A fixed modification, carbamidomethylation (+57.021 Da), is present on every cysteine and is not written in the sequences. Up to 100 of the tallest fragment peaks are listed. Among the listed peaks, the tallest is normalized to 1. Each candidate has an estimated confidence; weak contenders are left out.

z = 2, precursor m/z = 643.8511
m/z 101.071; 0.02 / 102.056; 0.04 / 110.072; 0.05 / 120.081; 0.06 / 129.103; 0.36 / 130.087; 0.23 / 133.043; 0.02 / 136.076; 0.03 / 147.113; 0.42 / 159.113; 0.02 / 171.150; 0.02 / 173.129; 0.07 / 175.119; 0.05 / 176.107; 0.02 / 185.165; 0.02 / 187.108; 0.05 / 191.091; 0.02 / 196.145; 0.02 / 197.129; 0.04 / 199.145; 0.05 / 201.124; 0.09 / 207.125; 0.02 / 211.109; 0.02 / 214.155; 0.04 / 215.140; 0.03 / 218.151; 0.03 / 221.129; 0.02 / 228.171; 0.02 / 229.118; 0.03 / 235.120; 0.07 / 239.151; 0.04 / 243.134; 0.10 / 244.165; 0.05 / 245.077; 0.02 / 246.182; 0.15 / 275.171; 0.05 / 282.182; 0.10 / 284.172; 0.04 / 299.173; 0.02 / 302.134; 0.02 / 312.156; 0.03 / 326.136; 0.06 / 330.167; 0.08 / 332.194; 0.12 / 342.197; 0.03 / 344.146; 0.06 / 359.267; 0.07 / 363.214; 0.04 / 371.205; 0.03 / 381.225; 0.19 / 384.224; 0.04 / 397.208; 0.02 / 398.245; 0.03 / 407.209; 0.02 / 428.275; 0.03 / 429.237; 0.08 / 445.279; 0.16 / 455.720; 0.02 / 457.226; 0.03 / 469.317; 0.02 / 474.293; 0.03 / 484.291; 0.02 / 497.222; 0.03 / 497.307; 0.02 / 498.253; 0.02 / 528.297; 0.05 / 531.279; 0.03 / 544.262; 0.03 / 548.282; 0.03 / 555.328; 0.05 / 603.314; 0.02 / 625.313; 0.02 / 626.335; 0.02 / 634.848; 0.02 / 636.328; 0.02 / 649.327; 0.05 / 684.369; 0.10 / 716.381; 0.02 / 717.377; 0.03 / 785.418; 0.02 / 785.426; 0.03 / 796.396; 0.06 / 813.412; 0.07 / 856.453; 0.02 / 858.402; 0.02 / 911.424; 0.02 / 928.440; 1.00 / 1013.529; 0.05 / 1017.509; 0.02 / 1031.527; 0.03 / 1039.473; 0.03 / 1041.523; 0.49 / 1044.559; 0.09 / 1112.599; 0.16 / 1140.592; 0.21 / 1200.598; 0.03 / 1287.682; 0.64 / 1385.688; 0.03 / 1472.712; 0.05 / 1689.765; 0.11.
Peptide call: VRDLAEEDLVK
Posterior probability: 99%
Runners-up: none
Explained intensity: 51% | Cleavages seen: 9 of 10 | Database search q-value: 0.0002 | Protein match: Small ribosomal subunit protein uS13 (rpsM1, A0ABY3Z4L3) | Protein positions: 45-55 | Organism: Streptomyces rimosus | Neutral mass: 1285.688 Da | Residues whose order the peaks leave open: V1-R2
Ions assigned: b8 at 928.440; b9 at 1041.523; y1 at 147.113; y1-H2O at 129.103; y1-NH3 at 130.087; b10 at 1140.592; a10 at 1112.599; y2 at 246.182; b6 at 684.369; int DL-CO at 201.124; y3 at 359.267; b7 at 813.412; b5 at 555.328; a9 at 1013.529; b2-NH3 at 239.151; imm. E at 102.056; y4 at 474.293; y9 at 1031.527; int DL at 229.118; b3 at 371.205; b4 at 484.291; b7^2+ at 407.209; int ED at 245.077; y2-H2O at 228.171; precursor-H2O^2+ at 634.848; a7 at 785.418; b8-H2O^2+ at 455.720

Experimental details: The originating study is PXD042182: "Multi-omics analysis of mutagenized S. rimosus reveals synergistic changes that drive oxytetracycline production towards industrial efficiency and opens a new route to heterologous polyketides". The sample material stems from Streptomyces rimosus subsp. rimosus. Conditions of this sample: material: cells. The sample was digested using trypsin. Mass spectrometer used: Q Exactive HF. Fragments with a clear isotope pattern were recalculated as singly charged ions.